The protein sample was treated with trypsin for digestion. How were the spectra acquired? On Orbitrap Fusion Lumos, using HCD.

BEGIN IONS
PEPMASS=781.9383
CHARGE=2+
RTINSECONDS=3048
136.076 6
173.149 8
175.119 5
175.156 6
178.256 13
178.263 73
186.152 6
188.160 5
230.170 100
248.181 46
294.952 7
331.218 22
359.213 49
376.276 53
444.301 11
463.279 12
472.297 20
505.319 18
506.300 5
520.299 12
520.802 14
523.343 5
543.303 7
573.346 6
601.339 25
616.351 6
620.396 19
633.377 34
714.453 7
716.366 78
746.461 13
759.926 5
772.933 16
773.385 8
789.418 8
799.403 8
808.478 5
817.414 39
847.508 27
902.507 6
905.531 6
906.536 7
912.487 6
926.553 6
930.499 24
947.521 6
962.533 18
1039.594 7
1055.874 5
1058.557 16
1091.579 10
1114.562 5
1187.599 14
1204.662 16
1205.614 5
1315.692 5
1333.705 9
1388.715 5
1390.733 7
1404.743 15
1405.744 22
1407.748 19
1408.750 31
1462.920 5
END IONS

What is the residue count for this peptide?
The peptide is 9 residues long.

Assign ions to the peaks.
cleaved tag 230.170 | a1 331.218 | b1 359.213 | y1 376.276 | a2 444.301 | b2 472.297 | y2 505.319 | a3 573.346 | b3 601.339 | y3-17 616.351 | y3 633.377 | b4 716.366 | y4 746.461 | parent-18(2+) 772.933 | a5 789.418 | b5-18 799.403 | b5 817.414 | y5 847.508 | a6 902.507 | b6-18 912.487 | b6 930.499 | y6 962.533 | b7 1058.557 | y7 1091.579 | b8 1187.599 | y8 1204.662

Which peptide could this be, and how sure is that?
- [+229.1629]-ELEDTIQEK[+229.1629] [99%]

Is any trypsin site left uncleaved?
Zero missed sites.

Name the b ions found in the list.
b1, b2, b3, b4, b5, b6, b7 and b8.